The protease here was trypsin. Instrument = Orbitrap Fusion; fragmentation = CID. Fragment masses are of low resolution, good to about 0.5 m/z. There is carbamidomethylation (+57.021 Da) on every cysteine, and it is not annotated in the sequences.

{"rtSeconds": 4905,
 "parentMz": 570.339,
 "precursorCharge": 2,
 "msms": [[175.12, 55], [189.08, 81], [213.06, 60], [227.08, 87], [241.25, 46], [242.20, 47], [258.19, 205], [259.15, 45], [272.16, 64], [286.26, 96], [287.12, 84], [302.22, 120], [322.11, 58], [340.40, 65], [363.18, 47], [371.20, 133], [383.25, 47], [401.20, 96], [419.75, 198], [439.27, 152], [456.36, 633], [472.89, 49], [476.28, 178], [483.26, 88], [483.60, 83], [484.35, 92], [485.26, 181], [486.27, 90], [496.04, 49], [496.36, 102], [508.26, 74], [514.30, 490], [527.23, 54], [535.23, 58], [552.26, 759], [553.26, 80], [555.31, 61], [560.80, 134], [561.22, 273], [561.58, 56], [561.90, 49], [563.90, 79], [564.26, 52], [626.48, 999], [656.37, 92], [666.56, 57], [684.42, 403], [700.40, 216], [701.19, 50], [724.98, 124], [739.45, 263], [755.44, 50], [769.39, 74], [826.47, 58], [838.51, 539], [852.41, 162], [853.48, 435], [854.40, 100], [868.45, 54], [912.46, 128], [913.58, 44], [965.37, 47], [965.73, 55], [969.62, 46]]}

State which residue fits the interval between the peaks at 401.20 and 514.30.
The spacing of 113.10 matches leucine or isoleucine (L/I), whose residue mass is 113.08.

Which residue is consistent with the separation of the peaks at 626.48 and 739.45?
The separation is 112.97, consistent with leucine or isoleucine (L/I) at residue mass 113.08.

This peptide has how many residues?
Length: 11 residues.

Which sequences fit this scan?
AVTEIGLPAIR - 0.99

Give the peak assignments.
y1	175.12
b3	272.16
b4-H2O	383.25
b4	401.20
y4-NH3	439.27
y4	456.36
y9++	485.26
b5-H2O	496.36
b5	514.30
precursor-H2O++	561.22
y6	626.48
a7	656.37
b7	684.42
y7	739.45
b9	852.41
y8	868.45
b10	965.73
y9	969.62

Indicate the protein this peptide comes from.
C2 domain-containing protein (AB1Y20_006933, A0AB34IZQ8), residues 355 to 365.

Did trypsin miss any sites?
Missed cleavages: none.

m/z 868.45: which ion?
m/z 868.45 = y8; the last 8 residues (EIGLPAIR), charge 1+.